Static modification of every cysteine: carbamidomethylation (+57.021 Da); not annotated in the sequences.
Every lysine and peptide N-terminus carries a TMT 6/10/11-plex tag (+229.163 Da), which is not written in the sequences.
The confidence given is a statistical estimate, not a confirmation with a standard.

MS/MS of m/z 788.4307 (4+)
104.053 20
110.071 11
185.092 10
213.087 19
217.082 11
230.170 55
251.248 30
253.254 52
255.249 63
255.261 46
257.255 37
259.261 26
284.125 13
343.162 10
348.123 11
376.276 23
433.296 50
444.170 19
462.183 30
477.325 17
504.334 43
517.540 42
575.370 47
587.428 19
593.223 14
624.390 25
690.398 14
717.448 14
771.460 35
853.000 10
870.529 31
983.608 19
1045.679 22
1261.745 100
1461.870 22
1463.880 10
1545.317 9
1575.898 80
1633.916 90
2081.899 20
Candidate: KPVYVTDVTDGVMSALNDPDAAGK - 90%
Modified residues: only the fixed ones | Chemical formula: C130[13C]12H231N30[15N]3O44S | Theoretical neutral mass: 3149.6887 Da | Precursor mass error: +1.6 ppm | Matched intensity: 43% | Backbone bonds with an ion: 10 of 23 | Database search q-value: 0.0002 | Precursor neutral mass: 3149.694 Da | Residues the ladder does not order: P2-V5, T6-D7, V8-T9, D10-G11, V12-P19
Annotation:
* 104.053 = Imm-M
* 230.170 = tag ion
* 284.125 = int(PDA)
* 343.162 = int(LND)
* 376.276 = y1+
* 433.296 = y2+
* 504.334 = y3+
* 575.370 = y4+
* 587.428 = b1+
* 690.398 = y5+
* 1045.679 = b5+
* 1261.745 = b7+
* 1461.870 = b9+
* 1633.916 = b11+

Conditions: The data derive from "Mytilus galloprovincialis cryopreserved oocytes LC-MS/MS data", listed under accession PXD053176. The sample derives from Mytilus galloprovincialis. The sample: material: oocytes; multiplexed conditions: seawater control, DMSO 1.5 M, ethylene glycol 1.5 M, each cryoprotectant with flash freezing or monitored slow freezing; fraction: 6. The sample was digested using trypsin. Data were collected on LTQ Orbitrap Elite.